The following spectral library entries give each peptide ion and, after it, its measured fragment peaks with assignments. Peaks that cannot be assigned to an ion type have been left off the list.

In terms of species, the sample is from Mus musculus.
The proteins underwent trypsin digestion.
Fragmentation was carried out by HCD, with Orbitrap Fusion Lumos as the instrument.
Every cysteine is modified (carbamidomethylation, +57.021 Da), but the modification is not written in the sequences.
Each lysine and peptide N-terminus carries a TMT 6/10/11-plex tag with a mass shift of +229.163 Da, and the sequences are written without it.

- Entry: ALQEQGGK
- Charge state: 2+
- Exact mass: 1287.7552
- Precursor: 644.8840
230.170 999 (intact tag),
301.207 353 (b1),
414.291 286 (b2),
490.319 241 (y3),
376.275 206 (y1),
542.349 182 (b3),
618.377 176 (y4),
988.560 173 (y7),
273.212 138 (a1),
747.418 134 (y5),
671.391 123 (b4),
875.477 100 (y6),
433.297 100 (y2),
771.455 93 (a5),
799.447 88 (b5)
Match probability: 99%

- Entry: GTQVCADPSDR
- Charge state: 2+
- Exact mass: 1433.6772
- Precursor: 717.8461
474.230 999 (y4),
961.460 456 (b7),
175.119 222 (y1),
516.297 215 (b3),
230.170 149 (intact tag),
615.368 97 (b4),
457.204 90 (y4-17),
388.239 82 (b2),
775.398 67 (b5),
587.370 62 (a4),
456.220 55 (y4-18),
846.435 49 (b6),
287.192 38 (b1),
747.398 38 (a5),
488.302 36 (a3),
360.150 35 (y3-17),
230.113 34 (int. TQ),
300.118 31 (int. DPS),
273.119 28 (y2-17),
360.243 27 (a2),
818.442 26 (a6)
Match probability: 99%

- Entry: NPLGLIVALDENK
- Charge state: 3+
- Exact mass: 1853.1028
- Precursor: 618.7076
724.455 999 (b5),
611.371 568 (b4),
837.539 546 (b6),
734.388 377 (y4),
230.170 273 (intact tag),
490.318 230 (y2),
376.275 218 (y1),
344.213 145 (b1),
918.509 141 (y6),
847.471 134 (y5),
696.460 133 (a5),
936.607 99 (b7),
601.351 75 (y3-18),
1007.644 71 (b8),
554.349 61 (b3),
1017.575 45 (y7),
809.544 44 (a6),
717.361 43 (y4-17),
473.292 35 (y2-17),
229.118 29 (int. LD),
245.077 27 (int. DE),
716.377 25 (y4-18),
423.260 24 (b2-18),
213.160 24 (int. IV),
171.113 24 (int. LG)
Match probability: 99%

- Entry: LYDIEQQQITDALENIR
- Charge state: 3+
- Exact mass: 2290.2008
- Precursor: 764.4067
621.344 999 (b3),
863.471 481 (b5),
734.428 441 (b4),
931.484 358 (y8),
715.409 350 (y6),
1044.568 181 (y9),
991.530 167 (b6),
230.170 153 (intact tag),
830.436 139 (y7),
343.254 121 (b1),
402.246 102 (y3),
175.119 92 (y1),
506.317 90 (b2),
644.372 89 (y5),
835.476 84 (a5),
531.288 83 (y4),
1172.628 63 (y10),
257.124 63 (int. QQ),
288.119 62 (int. TDA),
1119.590 59 (b7),
315.259 55 (a1),
385.219 47 (y3-17),
1155.603 46 (y10-17),
963.536 45 (a6),
706.433 44 (a4),
217.082 38 (int. TD),
288.203 37 (y2)
Match probability: 99%